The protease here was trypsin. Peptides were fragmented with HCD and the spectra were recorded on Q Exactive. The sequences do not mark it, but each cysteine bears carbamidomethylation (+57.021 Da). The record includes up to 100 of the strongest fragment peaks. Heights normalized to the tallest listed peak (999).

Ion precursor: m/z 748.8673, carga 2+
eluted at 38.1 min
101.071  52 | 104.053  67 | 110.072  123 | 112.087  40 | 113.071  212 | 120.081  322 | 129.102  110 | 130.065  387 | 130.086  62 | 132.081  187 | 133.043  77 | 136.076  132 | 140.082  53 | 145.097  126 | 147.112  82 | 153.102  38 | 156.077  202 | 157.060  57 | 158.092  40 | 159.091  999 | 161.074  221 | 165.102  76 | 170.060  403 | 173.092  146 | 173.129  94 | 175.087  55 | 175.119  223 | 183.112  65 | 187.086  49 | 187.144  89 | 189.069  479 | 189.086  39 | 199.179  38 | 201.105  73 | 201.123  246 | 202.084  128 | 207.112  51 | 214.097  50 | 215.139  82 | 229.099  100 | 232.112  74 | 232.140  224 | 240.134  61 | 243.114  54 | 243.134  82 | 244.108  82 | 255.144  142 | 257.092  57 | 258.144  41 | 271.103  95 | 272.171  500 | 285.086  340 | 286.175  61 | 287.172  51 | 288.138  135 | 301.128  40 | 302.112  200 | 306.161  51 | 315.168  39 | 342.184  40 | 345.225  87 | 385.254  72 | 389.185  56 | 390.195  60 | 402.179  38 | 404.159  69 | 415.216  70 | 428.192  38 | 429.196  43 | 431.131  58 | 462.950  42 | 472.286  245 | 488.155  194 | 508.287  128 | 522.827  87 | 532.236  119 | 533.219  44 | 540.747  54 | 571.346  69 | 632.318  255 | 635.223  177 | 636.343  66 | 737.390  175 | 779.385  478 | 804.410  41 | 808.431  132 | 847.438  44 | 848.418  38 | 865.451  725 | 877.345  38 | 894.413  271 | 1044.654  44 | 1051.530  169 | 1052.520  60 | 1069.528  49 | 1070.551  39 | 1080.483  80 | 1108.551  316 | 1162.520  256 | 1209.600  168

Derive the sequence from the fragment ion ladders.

For precursor m/z 748.8673 and charge 2+: neutral mass 1495.720 Da.

y ions read from the C-terminal end; the starting point is water plus a proton (19.018):
y1 175.119: +156.101 = R
y2 232.140: +57.021 = G
y3 345.225: +113.085 = L/I
y4 508.287: +163.062 = Y
y5 636.343: +128.056 = Q
y6 737.390: +101.047 = T
y7 808.431: +71.041 = A
y8 865.451: +57.020 = G
y9 1051.530: +186.079 = W
y10 1108.551: +57.021 = G
y11 1209.600: +101.049 = T
From the last y ion up to MH+: 287.13 = maybe M + R, or T + W; order not shown

Stepping through the b ions from the N-terminus, beginning from a proton (1.007):
b2 189.069: +188.062 = maybe G + M, or S + T; order not shown
b3 288.138: +99.069 = V
b4 389.185: +101.047 = T

From these steps alone: [gap 188.062]VTGWGATQYLGR. Mass does not tell L from I, so L stands for either.

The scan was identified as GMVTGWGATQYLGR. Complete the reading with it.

188.062: GM, 188.062 by calculation
Total: 1495.724 Da calculated, 1495.720 Da from the precursor.

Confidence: very high
Marked peaks:
175.12	y1 +R
232.14	y2 +G
345.23	y3 +L
508.29	y4 +Y
636.34	y5 +Q
737.39	y6 +T
808.43	y7 +A
865.45	y8 +G
1051.53	y9 +W
1108.55	y10 +G
1209.60	y11 +T
189.07	b2 +GM
288.14	b3 +V
389.19	b4 +T
158.09	y1-NH3
847.44	y8-H2O
848.42	y8-NH3
428.19	b5-H2O
161.07	a2
240.13	internal VTG-H2O
258.14	internal VTG
301.13	internal GWG
402.18	internal TGWG
101.07	imm. Q
104.05	imm. M
112.09	imm. R-NH3
136.08	imm. Y
159.09	imm. W